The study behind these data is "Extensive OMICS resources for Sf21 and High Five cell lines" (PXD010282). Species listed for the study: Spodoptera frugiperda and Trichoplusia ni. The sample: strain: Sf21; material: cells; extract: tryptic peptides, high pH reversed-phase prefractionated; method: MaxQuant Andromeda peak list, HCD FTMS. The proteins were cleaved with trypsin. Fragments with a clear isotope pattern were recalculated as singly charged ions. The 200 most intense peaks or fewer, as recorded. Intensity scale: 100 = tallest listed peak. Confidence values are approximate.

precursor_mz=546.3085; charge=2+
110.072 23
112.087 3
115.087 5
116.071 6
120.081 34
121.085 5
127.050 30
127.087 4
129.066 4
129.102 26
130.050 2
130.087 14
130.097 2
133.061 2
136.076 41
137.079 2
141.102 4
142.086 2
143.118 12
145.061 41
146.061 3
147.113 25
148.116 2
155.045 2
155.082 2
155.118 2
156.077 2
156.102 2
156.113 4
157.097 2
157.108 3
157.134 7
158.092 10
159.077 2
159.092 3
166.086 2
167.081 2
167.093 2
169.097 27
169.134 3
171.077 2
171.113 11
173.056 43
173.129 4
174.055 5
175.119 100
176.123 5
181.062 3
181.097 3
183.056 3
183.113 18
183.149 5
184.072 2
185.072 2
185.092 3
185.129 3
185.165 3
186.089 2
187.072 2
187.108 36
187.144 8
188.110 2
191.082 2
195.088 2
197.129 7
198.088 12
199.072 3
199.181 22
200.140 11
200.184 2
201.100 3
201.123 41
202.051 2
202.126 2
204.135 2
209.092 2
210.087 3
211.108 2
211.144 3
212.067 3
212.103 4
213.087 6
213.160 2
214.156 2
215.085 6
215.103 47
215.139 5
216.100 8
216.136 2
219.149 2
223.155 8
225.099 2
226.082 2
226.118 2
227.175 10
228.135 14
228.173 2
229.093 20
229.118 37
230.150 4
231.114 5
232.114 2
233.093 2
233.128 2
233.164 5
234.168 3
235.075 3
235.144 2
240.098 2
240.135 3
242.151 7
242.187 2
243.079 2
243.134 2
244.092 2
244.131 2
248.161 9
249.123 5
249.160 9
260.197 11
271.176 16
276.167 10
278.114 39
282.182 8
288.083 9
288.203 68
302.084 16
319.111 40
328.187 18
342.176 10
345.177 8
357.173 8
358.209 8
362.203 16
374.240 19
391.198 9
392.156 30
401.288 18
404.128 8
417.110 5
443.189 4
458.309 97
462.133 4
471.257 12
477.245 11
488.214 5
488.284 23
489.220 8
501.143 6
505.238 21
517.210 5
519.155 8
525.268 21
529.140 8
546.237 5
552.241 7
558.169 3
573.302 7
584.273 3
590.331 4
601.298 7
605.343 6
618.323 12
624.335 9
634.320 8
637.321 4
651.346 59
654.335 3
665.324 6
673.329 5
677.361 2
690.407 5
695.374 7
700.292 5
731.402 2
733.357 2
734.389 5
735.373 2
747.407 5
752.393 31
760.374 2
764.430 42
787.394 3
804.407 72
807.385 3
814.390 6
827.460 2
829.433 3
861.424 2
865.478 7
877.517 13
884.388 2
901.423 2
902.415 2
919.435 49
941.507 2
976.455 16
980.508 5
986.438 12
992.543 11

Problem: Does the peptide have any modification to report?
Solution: No modification to report.

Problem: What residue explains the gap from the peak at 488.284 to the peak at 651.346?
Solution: The difference is 163.062, which corresponds to tyrosine (Y), residue mass 163.063.

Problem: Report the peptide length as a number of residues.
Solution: 9 residues long.

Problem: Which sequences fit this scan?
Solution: VDILYNNIK
Probability correct: 99%
Other possibilities: -

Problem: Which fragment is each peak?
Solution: y1 at 147.11 | y2 at 260.20 | y3 at 374.24 | y4 at 488.28 | y5 at 651.35 | y6 at 764.43 | y7 at 877.52 | y8 at 992.54 | b2 at 215.10 | b3 at 328.19 | y1-H2O at 129.10 | y1-NH3 at 130.09 | y2-H2O at 242.19 | y4-NH3 at 471.26 | y5-NH3 at 634.32 | y6-NH3 at 747.41 | a2 at 187.11 | internal NNI at 342.18 | internal LYN at 391.20 | internal YNN at 392.16 | internal LYNN at 505.24 | imm Y at 136.08 | imm Y M+1 at 137.08 | y1 M+1 at 148.12 | a2 M+1 at 188.11

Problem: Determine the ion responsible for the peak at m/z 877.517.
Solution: m/z 877.517 corresponds to y7, i.e. the last 7 residues (ILYNNIK), charge 1+.

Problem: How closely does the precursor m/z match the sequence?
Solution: The error is +0.2 ppm, given a calculated m/z of 546.3084.